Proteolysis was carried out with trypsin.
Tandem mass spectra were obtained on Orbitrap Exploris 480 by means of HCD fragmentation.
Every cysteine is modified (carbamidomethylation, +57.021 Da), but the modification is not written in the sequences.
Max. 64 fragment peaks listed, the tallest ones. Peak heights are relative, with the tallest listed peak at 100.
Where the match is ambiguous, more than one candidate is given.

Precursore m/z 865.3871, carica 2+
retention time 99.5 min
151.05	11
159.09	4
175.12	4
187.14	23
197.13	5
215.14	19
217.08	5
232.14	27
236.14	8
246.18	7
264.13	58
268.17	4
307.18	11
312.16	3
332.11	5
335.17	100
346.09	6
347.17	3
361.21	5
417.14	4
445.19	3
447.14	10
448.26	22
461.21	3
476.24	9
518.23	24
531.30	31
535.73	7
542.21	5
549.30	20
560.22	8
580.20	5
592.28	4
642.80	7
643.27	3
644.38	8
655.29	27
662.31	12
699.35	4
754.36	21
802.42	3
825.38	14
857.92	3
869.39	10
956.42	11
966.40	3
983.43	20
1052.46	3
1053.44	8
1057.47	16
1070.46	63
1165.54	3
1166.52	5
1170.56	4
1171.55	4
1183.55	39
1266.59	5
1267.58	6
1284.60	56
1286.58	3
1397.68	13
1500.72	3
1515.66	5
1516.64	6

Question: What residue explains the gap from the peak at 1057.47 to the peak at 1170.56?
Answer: Spacing 113.09 -> leucine or isoleucine (L/I), residue mass 113.08.

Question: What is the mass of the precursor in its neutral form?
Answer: Taking the proton mass 1.00728 off the m/z and then multiplying by 2 gives 1728.760 Da.

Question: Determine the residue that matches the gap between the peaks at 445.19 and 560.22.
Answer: For a gap of 115.03, the match is aspartate (D), with residue mass 115.03.

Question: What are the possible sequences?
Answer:
* ITDDDLTMYWDDVK 0.99

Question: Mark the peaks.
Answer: 159.09: imm. W | 187.14: a(2) | 197.13: b(2)-H2O | 215.14: b(2) | 246.18: y(2) | 312.16: b(3)-H2O | 332.11: int TDD | 346.09: int DDD | 361.21: y(3) | 417.14: int WDD | 445.19: b(4) | 447.14: int TDDD | 476.24: y(4) | 542.21: b(5)-H2O | 560.22: b(5) | 580.20: int YWDD | 655.29: b(6)-H2O | 662.31: y(5) | 825.38: y(6) | 956.42: y(7) | 1057.47: y(8) | 1170.56: y(9) | 1267.58: y(10)-H2O

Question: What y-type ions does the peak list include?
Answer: y2, y3, y4, y5, y6, y7, y8 and y9.

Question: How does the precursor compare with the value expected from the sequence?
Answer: The expected m/z is 865.3849, making the error +2.5 ppm.

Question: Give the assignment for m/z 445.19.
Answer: m/z 445.19 represents b(4), namely the first 4 residues (ITDD), charge 1+.